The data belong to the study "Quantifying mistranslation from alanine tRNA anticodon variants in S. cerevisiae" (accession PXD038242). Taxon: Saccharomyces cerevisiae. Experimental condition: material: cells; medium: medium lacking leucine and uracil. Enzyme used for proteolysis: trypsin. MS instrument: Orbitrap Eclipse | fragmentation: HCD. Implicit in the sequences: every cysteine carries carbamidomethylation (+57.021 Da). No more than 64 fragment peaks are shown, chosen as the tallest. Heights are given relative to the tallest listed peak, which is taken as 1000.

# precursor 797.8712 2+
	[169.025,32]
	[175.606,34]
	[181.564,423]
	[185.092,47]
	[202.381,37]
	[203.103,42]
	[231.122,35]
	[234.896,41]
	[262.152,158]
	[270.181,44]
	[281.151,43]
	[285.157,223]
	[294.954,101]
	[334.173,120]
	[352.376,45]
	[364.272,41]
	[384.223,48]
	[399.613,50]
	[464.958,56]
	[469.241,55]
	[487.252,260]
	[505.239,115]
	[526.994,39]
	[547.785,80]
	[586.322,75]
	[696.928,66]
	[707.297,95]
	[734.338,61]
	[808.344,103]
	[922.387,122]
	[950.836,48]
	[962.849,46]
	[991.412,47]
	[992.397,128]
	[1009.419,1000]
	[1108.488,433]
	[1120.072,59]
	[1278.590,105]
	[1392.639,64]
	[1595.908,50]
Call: TTNK[+42.0106]VSNTSDQDSR (0.99)
Calculated mass: 1593.7231 Da; Matched intensity: 68%; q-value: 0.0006; Protein's organism: Saccharomyces cerevisiae; Residues the ladder does not order: S9-D10, Q11-D12, S13-R14
Marked peaks: 185.092: b2-H2O+, 203.103: b2+, 262.152: y2+, 270.181: K[+42.0106]V internal, 285.157: NK[+42.0106] internal, 384.223: NK[+42.0106]V internal, 469.241: b4-H2O+, 487.252: b4+, 505.239: y4+, 586.322: b5+, 707.297: y6+, 808.344: y7+, 922.387: y8+, 991.412: y9-H2O+, 992.397: y9-NH3+, 1009.419: y9+, 1108.488: y10+, 1278.590: y11+, 1392.639: y12+